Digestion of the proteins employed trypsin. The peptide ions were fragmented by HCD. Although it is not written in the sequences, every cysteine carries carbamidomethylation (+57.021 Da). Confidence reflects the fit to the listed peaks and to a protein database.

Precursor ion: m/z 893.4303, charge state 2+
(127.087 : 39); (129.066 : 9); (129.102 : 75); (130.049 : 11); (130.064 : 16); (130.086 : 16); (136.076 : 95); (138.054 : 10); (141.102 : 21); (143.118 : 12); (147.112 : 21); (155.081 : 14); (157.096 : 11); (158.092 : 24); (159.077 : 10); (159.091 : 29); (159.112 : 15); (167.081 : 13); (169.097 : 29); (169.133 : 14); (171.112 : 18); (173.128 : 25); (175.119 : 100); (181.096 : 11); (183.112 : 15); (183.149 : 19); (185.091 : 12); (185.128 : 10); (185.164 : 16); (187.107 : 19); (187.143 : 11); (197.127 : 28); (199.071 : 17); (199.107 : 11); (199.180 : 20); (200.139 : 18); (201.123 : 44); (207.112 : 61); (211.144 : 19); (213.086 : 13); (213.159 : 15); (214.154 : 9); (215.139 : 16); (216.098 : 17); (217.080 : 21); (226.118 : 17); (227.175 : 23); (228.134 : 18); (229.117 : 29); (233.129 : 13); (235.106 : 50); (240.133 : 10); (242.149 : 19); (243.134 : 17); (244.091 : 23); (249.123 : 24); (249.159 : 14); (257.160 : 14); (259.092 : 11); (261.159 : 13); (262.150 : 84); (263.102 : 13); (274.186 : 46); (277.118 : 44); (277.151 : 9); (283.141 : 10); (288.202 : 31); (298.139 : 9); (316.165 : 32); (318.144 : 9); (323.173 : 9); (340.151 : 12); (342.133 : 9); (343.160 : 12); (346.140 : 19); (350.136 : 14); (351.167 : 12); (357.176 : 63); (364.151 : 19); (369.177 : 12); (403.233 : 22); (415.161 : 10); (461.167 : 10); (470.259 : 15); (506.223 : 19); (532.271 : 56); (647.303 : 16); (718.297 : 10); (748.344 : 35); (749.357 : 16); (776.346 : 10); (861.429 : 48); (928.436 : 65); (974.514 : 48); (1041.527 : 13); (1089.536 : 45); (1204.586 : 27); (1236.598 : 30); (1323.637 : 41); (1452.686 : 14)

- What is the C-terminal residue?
  R = arginine.

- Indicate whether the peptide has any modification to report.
  None to report.

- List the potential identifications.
  VSFESFDILTDEEVR [firm]

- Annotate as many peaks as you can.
  158.09 [y1-NH3] | 159.11 [a2] | 169.10 [b2-H2O] | 175.12 [y1] | 187.11 [b2] | 257.16 [y2-NH3] | 274.19 [y2] | 316.17 [b3-H2O] | 346.14 [int SFE-H2O] | 350.14 [int SFD] | 364.15 [int SFE] | 403.23 [y3] | 532.27 [y4] | 647.30 [y5] | 748.34 [y6] | 861.43 [y7] | 974.51 [y8] | 1089.54 [y9] | 1236.60 [y10] | 1323.64 [y11] | 1452.69 [y12]
Probable second peptide in the scan: LDQLIYIPLPDEDSR (2+), giving 229.12 [b2] | 262.15 [y2] | 357.18 [b3] | 470.26 [b4] | 506.22 [y4] | 718.30 [y6] | 928.44 [y8] | 1204.59 [y10]